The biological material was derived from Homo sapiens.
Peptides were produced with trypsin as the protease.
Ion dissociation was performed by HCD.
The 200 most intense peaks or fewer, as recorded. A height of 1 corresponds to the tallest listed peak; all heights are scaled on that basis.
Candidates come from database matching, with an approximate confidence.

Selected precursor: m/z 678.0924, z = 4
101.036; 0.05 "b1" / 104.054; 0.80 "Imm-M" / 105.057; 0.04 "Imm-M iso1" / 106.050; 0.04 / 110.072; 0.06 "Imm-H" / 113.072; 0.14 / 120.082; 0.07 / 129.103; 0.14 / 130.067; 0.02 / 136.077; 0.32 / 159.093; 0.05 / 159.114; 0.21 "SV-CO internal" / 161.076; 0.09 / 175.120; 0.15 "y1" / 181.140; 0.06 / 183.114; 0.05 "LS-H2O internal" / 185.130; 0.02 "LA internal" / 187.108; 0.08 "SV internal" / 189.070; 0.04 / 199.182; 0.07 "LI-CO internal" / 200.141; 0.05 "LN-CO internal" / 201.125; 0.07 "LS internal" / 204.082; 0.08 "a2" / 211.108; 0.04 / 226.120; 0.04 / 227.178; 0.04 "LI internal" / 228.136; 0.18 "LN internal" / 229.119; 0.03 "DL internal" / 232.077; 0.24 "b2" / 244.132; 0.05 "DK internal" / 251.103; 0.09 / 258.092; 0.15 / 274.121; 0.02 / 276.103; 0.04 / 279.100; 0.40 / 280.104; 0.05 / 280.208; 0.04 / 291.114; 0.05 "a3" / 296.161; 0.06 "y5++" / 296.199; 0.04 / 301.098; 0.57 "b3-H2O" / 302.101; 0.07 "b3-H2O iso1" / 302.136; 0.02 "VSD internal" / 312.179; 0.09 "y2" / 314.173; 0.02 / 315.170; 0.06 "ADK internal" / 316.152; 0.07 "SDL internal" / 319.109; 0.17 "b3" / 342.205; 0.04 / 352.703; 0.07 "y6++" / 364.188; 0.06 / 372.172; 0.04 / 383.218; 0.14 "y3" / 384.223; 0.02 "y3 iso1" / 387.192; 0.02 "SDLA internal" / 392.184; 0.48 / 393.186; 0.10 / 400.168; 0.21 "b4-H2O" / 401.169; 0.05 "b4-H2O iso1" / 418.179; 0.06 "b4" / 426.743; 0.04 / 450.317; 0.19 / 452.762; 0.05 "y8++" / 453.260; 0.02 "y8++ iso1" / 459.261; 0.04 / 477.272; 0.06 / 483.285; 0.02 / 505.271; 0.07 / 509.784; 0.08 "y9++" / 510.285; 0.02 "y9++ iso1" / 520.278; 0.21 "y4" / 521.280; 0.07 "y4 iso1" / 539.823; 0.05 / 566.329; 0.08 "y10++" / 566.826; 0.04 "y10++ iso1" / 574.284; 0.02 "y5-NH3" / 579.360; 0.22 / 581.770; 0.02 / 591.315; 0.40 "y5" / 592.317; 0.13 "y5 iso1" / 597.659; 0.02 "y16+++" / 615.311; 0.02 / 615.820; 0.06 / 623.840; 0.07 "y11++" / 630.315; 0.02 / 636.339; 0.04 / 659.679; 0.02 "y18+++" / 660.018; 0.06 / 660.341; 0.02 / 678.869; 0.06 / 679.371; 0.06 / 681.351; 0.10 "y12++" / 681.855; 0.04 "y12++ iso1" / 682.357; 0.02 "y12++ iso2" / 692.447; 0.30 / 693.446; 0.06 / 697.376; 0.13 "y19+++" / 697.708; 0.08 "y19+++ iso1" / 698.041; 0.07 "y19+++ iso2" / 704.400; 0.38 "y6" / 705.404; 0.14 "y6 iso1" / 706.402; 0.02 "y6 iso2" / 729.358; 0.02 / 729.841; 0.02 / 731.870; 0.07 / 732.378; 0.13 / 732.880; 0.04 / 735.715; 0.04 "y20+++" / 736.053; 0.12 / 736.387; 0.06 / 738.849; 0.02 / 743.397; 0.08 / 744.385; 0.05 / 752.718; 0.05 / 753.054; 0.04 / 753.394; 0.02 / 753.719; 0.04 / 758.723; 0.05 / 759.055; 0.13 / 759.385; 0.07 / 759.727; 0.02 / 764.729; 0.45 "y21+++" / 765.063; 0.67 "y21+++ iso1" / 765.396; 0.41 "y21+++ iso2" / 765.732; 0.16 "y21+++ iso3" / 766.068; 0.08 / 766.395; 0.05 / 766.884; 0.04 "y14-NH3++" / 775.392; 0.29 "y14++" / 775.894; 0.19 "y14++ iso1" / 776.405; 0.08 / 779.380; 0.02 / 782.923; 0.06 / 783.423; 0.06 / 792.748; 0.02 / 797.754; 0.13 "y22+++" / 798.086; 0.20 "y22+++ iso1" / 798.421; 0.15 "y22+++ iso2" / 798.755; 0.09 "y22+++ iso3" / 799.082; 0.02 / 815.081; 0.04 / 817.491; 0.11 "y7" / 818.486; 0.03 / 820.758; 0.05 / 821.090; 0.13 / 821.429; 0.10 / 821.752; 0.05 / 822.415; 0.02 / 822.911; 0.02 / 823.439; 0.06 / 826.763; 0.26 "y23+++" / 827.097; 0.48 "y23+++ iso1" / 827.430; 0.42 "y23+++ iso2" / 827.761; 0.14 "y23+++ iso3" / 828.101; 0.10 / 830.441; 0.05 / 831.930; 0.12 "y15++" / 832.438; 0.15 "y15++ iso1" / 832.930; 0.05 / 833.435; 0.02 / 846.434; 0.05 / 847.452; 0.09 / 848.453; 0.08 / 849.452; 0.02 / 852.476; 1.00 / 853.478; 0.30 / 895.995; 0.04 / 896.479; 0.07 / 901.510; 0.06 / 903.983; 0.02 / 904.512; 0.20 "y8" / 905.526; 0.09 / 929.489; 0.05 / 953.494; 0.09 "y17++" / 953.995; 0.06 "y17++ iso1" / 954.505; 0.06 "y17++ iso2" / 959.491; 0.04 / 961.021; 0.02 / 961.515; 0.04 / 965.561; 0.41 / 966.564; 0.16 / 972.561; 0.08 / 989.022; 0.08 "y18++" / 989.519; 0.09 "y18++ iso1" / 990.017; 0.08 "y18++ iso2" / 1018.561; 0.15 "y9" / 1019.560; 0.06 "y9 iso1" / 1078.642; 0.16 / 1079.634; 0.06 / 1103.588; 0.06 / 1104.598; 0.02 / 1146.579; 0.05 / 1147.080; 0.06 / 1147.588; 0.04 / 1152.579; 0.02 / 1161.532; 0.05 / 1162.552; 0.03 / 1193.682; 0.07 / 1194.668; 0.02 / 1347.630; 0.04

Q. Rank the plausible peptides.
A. [Carbamyl]-GMSVSDLADKLSTDDLNSLIAHAHR 99%

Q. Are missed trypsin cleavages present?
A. No cut occurred after K10, so the count is 1.

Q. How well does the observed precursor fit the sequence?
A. We calculate m/z 678.0870, so the error is +8.0 ppm.